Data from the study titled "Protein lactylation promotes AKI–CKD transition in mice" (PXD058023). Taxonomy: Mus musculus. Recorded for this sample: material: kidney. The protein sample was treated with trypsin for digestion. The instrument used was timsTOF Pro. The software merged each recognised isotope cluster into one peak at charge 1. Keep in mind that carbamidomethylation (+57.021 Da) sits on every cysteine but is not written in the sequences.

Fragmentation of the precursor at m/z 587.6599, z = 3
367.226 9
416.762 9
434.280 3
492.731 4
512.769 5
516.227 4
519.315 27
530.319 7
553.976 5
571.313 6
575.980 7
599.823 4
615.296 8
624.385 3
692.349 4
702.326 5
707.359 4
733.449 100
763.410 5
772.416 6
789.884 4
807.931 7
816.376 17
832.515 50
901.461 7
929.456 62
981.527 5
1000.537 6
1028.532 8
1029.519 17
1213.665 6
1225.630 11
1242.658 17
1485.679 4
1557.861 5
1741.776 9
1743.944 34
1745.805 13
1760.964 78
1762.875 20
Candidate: KEEEVSNLVK(hib)STLAK, probability 90%
Modified residues: hydroxyisobutyrylation on K10 | Chemical formula: C76H133N19O28 | Explained intensity: 74% | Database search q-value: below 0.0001 | Protein's organism: Mus musculus | Neutral mass: 1759.958 Da | Order not shown by the fragments: K1-E4, S11-L13
Fragment annotation: 367.226 -> y6^2+, 416.762 -> y7^2+, 516.227 -> b4, 519.315 -> y5, 530.319 -> y9^2+, 615.296 -> b5, 702.326 -> b6, 707.359 -> b12-NH3^2+, 733.449 -> y6, 763.410 -> b13-H2O^2+, 772.416 -> b13^2+, 807.931 -> b14^2+, 816.376 -> b7, 832.515 -> y7, 901.461 -> a8, 929.456 -> b8, 1000.537 -> a9, 1028.532 -> b9, 1225.630 -> b10-NH3, 1242.658 -> b10, 1760.964 -> precursor